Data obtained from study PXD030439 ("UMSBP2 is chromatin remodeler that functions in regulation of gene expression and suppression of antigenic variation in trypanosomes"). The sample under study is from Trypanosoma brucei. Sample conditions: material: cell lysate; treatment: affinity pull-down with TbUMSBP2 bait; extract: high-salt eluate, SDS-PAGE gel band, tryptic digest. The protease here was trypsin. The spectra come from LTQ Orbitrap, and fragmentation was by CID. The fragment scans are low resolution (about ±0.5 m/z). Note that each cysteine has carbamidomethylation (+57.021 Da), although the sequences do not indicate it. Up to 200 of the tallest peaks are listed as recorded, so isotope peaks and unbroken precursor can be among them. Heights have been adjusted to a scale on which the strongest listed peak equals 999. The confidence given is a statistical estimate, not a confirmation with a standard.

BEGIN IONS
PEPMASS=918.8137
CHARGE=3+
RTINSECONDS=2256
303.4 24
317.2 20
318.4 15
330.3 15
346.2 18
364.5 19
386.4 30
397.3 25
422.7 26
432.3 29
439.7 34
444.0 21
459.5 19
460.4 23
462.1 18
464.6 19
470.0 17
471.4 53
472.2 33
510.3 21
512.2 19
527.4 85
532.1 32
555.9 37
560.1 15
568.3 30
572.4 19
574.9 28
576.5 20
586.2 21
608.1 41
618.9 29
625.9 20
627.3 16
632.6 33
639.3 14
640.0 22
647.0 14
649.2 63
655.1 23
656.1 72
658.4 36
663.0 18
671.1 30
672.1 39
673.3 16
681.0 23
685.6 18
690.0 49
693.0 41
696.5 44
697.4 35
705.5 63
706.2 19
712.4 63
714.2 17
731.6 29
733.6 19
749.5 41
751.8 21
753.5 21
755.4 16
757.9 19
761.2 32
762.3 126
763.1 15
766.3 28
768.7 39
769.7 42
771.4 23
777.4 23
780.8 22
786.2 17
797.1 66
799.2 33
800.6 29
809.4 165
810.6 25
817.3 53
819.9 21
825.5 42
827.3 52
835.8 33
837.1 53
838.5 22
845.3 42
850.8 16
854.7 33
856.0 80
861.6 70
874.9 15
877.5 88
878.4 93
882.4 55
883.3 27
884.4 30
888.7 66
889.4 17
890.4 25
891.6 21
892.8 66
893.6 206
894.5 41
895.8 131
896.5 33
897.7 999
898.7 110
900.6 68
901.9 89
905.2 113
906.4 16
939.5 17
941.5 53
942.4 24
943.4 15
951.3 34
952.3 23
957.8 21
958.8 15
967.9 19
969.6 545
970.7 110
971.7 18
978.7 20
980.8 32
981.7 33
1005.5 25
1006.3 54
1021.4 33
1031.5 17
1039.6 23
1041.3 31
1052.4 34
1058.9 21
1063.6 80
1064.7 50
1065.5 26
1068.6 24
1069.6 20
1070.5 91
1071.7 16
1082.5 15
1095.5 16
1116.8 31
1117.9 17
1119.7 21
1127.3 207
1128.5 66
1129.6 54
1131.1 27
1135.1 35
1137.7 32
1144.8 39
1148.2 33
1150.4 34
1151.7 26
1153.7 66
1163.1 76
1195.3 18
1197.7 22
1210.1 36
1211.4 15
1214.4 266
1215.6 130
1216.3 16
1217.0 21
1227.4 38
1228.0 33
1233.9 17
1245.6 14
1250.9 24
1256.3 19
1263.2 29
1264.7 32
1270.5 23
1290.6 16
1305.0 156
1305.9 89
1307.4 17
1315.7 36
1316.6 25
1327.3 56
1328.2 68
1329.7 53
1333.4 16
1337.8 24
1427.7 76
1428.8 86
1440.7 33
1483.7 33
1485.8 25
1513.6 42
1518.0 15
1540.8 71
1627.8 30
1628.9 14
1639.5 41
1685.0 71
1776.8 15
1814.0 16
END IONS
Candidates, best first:
1. TLDRSPVSIPTFLLSGEPM[Oxidation]QHEGVK (prob. 98%)
Modifications: oxidation on M19
Elemental formula: C121H196N32O39S
Monoisotopic mass: 2753.4058 Da
Precursor mass error: +4.9 ppm
Explained intensity: 24%
Bond coverage: 8 of 24
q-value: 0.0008
Protein: Mitochondrial RNA binding protein (Tb08.26A17.830, D6XL11)
Location: 247-271
Observed mass: 2753.419 Da
Peak labels:
m/z 1070.5: y9
m/z 1127.3: y10 +G
m/z 1214.4: y11 +S
m/z 1440.7: y13 +LL
m/z 893.6: y16++ +PTF
m/z 809.4: y22+++
m/z 969.6: b9
m/z 1427.7: b13
m/z 1540.8: b14 +L
m/z 1627.8: b15 +S
m/z 1305.0: b24++
m/z 762.3: b14-H2O++ or b14-NH3++
m/z 970.7: b9 isotope
m/z 1071.7: y9 isotope
m/z 1215.6: y11 isotope
m/z 1628.9: b15 isotope